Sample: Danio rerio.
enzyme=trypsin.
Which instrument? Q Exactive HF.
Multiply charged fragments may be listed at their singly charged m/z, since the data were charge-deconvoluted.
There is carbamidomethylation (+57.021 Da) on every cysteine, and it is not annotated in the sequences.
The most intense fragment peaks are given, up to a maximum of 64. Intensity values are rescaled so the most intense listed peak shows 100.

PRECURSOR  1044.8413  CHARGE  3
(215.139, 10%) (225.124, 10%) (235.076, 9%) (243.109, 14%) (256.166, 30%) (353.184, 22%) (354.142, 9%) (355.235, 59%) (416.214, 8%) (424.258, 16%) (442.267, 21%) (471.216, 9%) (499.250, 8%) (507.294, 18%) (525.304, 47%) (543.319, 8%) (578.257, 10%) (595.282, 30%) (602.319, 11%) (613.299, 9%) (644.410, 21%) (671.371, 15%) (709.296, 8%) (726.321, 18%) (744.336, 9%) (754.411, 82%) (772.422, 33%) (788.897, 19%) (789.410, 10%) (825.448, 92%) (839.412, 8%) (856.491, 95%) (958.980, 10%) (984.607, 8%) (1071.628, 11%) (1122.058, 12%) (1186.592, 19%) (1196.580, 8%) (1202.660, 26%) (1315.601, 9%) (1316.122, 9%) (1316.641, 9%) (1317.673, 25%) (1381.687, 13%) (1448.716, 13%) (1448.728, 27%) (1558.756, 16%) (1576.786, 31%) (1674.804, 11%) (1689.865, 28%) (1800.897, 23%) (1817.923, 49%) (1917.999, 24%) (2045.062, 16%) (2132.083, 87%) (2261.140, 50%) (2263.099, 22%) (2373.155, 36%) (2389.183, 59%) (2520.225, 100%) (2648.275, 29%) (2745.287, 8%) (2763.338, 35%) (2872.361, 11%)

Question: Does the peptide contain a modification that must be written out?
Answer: Nope.

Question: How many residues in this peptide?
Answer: Residues: 27.

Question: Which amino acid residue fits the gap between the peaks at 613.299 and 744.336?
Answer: Between the peaks lies a gap of 131.037, matching methionine (M), for which the residue mass is 131.040.

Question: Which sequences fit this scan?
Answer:
- ELQNQMQESQVQIQMDMSKPDLTAALR	99%

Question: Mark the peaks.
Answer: 215.139 (a2) | 225.124 (b2-H2O) | 243.109 (QN internal) | 256.166 (AAL internal) | 353.184 (b3-H2O) | 595.282 (b5-H2O) | 613.299 (b5) | 644.410 (y6) | 726.321 (b6-H2O) | 744.336 (b6) | 788.897 (y14(2+)) | 856.491 (y8) | 1071.628 (y10) | 1122.058 (y20-H2O(2+)) | 1186.592 (y21-NH3(2+)) | 1202.660 (y11) | 1315.601 (b11) | 1316.122 (y23-NH3(2+)) | 1317.673 (y12) | 1381.687 (y24(2+)) | 1448.728 (y13) | 1558.756 (y14-H2O) | 1576.786 (y14) | 1689.865 (y15) | 1800.897 (y16-NH3) | 1817.923 (y16) | 2045.062 (y18) | 2132.083 (y19) | 2261.140 (y20) | 2389.183 (y21) | 2520.225 (y22) | 2648.275 (y23) | 2745.287 (y24-NH3) | 2872.361 (y25-H2O)

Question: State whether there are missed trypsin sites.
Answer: Zero.

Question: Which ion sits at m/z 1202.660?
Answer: Assignment for m/z 1202.660: y11, i.e. the last 11 residues (MSKPDLTAALR), charge 1+.

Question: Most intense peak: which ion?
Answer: m/z 2520.225 is labelled y22, which refers to the last 22 residues (MQESQVQIQMDMSKPDLTAALR), charge 1+.